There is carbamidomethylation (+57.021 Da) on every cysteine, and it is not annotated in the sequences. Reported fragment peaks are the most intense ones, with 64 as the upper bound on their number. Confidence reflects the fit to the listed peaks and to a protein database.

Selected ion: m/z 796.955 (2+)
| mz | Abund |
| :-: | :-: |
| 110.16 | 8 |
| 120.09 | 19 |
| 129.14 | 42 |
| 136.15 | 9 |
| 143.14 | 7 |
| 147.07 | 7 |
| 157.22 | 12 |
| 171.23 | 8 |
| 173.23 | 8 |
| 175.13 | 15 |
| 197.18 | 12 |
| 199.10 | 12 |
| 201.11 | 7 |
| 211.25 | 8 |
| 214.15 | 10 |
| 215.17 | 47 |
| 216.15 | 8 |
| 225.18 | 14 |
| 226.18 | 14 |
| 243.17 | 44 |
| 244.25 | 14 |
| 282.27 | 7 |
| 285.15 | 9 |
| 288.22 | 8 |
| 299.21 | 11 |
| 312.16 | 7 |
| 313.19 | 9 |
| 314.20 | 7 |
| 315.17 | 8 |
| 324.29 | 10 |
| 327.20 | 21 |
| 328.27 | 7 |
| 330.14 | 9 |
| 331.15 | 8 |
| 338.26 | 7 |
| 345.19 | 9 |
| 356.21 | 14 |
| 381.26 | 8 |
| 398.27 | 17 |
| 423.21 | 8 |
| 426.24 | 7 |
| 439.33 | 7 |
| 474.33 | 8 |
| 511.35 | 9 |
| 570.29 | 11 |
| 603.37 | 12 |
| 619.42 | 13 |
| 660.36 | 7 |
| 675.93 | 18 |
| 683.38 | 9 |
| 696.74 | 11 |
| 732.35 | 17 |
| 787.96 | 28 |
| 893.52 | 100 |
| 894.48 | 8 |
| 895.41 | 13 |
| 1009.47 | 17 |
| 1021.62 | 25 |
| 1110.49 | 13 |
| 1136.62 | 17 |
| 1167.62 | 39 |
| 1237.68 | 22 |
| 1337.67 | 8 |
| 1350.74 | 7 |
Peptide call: EIITDKPLLFTFR 99%
Mods: none; Matched intensity: 49%; Measured neutral mass: 1591.895 Da
Assigned peaks:
mz,ion
175.13,y1
423.21,y3
570.29,y4
683.38,y5
893.52,y7
1021.62,y8
511.35,y8++
1136.62,y9
1237.68,y10
619.42,y10++
1350.74,y11
675.93,y11++
732.35,y12++
243.17,b2
356.21,b3
225.18,b2-H2O
338.26,b3-H2O
439.33,b4-H2O
215.17,a2
787.96,p-H2O++
120.09,immonium F
894.48,y7 13C

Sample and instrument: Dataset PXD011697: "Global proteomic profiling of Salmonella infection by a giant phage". Derived from Salmonella phage SPN3US. Enzyme: trypsin. Instrument for these spectra: Orbitrap Fusion Lumos. Low-resolution MS/MS; allow 0.5 m/z on fragment masses.